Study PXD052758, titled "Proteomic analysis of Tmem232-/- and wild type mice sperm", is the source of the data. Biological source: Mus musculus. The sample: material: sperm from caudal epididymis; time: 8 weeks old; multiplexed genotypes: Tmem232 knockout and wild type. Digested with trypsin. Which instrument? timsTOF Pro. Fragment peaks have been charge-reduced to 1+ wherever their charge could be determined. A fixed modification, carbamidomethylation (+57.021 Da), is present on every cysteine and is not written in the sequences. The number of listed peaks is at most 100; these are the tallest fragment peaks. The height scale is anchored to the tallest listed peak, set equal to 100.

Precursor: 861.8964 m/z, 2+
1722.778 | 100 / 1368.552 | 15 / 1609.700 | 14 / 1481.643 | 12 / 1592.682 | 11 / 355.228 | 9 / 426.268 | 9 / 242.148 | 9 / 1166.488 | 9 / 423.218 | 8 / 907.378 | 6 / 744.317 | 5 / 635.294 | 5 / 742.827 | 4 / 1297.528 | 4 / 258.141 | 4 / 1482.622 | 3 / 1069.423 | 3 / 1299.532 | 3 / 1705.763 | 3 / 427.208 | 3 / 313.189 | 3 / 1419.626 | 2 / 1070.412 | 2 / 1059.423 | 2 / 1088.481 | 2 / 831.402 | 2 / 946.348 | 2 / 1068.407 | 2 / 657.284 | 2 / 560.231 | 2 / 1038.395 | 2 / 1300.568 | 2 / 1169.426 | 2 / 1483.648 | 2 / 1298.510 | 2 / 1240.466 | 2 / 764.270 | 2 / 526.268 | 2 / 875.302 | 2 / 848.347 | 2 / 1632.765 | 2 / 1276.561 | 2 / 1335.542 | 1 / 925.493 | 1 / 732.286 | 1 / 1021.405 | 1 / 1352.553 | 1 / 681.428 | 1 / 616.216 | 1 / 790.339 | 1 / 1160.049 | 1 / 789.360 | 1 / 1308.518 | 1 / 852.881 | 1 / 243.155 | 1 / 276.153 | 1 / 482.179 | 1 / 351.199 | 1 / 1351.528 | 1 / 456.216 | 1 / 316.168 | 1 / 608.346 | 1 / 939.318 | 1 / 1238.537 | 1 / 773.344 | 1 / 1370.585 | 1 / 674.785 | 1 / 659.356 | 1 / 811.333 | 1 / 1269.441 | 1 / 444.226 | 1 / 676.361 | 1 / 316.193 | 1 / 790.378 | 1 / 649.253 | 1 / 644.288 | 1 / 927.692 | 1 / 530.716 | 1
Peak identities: 276.153 y2, 423.218 y3, 560.231 y4, 657.284 y5, 744.317 y6, 907.378 y7, 1166.488 y9, 1297.528 y10, 649.253 y10^2, 1368.552 y11, 1481.643 y12, 1609.700 y13, 242.148 b2, 355.228 b3, 426.268 b4, 1300.568 b11, 258.141 y2-18, 1351.528 y11-17, 1592.682 y13-17, 852.881 precursor-18^2, 1722.778 precursor, 313.189 internal-QLA, 316.168 internal-LAM, 444.226 internal-QLAM
Top candidate: IQLAMVCYSPDFEK plus a sodium ion in place of a proton (+21.982 Da), site not determined
Probability correct: 0.90
Source protein: Glutathione S-transferase Mu 2 (Gstm2, P15626); Location: 109-122; Protein's organism: Mus musculus; Observed mass: 1721.778 Da